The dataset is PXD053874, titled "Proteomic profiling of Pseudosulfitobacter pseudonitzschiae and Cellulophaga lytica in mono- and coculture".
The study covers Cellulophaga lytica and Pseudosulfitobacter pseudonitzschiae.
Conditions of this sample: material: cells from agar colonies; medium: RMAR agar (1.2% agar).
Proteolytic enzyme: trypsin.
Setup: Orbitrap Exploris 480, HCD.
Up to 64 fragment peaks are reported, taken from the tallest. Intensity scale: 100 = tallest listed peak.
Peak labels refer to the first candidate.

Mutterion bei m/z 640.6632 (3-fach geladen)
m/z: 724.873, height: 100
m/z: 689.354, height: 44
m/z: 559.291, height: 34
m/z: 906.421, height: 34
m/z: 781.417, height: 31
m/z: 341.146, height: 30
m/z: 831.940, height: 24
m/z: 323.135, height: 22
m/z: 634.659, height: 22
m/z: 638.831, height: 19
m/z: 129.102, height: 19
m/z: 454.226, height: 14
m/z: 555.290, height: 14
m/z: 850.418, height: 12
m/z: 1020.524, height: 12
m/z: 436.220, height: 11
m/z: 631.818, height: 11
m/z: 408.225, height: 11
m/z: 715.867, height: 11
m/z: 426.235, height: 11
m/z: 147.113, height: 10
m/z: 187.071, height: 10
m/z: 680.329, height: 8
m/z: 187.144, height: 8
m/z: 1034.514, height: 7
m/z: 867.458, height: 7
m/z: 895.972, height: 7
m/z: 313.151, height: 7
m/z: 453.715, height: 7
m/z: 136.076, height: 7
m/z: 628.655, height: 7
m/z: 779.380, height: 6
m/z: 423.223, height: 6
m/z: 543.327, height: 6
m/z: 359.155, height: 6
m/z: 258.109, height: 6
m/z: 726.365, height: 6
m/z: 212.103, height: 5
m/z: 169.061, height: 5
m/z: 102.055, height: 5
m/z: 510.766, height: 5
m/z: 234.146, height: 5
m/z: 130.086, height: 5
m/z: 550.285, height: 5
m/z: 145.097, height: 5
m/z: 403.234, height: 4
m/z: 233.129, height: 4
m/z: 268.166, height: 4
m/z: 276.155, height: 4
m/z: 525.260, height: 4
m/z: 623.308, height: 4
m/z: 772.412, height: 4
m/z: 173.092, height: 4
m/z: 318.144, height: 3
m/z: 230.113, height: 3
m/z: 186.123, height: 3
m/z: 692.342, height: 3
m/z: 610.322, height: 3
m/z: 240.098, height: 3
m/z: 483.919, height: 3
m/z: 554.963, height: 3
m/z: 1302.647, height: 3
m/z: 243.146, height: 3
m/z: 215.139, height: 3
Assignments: 147.113 = y1, 276.155 = y2, 423.223 = y3, 623.308 = y5, 680.329 = y6, 906.421 = y8, 453.715 = y8²⁺, 1034.514 = y9, 610.322 = y11²⁺, 638.831 = y12²⁺, 689.354 = y13²⁺, 724.873 = y14²⁺, 781.417 = y15²⁺, 831.940 = y16²⁺, 554.963 = y16³⁺, 867.458 = y17²⁺, 895.972 = y18²⁺, 187.071 = b2, 258.109 = b3, 359.155 = b4, 129.102 = y1-H2O, 130.086 = y1-NH3, 715.867 = y14-H2O²⁺, 772.412 = y15-H2O²⁺, 169.061 = b2-H2O, 240.098 = b3-H2O, 341.146 = b4-H2O, 454.226 = b5-H2O, 102.055 = a1, 230.113 = a3, 634.659 = precursor-H2O³⁺, 145.097 = internal-AT-CO, 173.092 = internal-AT, 186.123 = internal-GK, 187.144 = internal-TI-CO, 215.139 = internal-TI, 243.146 = internal-GGK
First choice: EGATIATGGKKPEGAEFEK (prob. 0.99)
Elemental formula: C83H134N22O30 | Error: +2.2 ppm | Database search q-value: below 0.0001 | Taxon: Cellulophaga lytica | Stretches of unproven order: G9-K10, P12-E13, A15-E16